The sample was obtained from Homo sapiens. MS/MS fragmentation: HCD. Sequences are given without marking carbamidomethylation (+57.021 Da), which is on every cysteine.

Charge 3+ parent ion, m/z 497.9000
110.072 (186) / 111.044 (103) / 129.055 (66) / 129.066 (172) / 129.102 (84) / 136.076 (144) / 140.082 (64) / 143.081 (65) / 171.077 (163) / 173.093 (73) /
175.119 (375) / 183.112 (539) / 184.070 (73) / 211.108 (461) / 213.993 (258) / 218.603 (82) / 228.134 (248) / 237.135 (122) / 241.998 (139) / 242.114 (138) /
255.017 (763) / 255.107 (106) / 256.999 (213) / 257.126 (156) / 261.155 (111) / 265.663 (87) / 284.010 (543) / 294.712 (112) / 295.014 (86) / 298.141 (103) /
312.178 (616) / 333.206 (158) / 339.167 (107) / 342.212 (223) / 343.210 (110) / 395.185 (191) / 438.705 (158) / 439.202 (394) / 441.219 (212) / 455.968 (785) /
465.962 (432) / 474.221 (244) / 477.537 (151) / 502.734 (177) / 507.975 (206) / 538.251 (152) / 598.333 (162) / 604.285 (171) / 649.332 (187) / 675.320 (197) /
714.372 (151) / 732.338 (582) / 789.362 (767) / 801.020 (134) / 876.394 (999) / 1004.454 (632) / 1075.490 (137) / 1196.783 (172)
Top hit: LNSTAGASGGAYEHR with an M+1 precursor
ID confidence: tentative, 45%
Alternative assignments: LN(deam)STAGASGGAYEHR (tentative, 45%)
A deamidated peptide is hard to tell from a heavier isotope of the unmodified one.
Species: Homo sapiens
Precursor neutral mass: 1490.678 Da (M+1 peak)
Matched peaks (first sequence):
110.072 (186) [immonium H] / 111.044 (103) [n/a] / 129.055 (66) [n/a] / 129.066 (172) [internal-AG] / 129.102 (84) [n/a] / 136.076 (144) [immonium Y] / 140.082 (64) [n/a] / 143.081 (65) [n/a] / 171.077 (163) [n/a] / 173.093 (73) [internal-TA] /
175.119 (375) [y1] / 183.112 (539) [n/a] / 184.070 (73) [n/a] / 211.108 (461) [b2-NH3] / 213.993 (258) [n/a] / 218.603 (82) [n/a] / 228.134 (248) [b2] / 237.135 (122) [n/a] / 241.998 (139) [n/a] / 242.114 (138) [n/a] /
255.017 (763) [n/a] / 255.107 (106) [n/a] / 256.999 (213) [n/a] / 257.126 (156) [n/a] / 261.155 (111) [n/a] / 265.663 (87) [n/a] / 284.010 (543) [n/a] / 294.712 (112) [n/a] / 295.014 (86) [n/a] / 298.141 (103) [b3-NH3] /
312.178 (616) [y2] / 333.206 (158) [n/a] / 339.167 (107) [n/a] / 342.212 (223) [n/a] / 343.210 (110) [n/a] / 395.185 (191) [y7++] / 438.705 (158) [y8++] / 439.202 (394) [y8++ 13C] / 441.219 (212) [y3] / 455.968 (785) [n/a] /
465.962 (432) [n/a] / 474.221 (244) [y9++] / 477.537 (151) [n/a] / 502.734 (177) [y10++] / 507.975 (206) [n/a] / 538.251 (152) [y11++] / 598.333 (162) [n/a] / 604.285 (171) [y4] / 649.332 (187) [n/a] / 675.320 (197) [y5] /
714.372 (151) [n/a] / 732.338 (582) [y6] / 789.362 (767) [y7] / 801.020 (134) [n/a] / 876.394 (999) [y8] / 1004.454 (632) [y10] / 1075.490 (137) [y11] / 1196.783 (172) [n/a]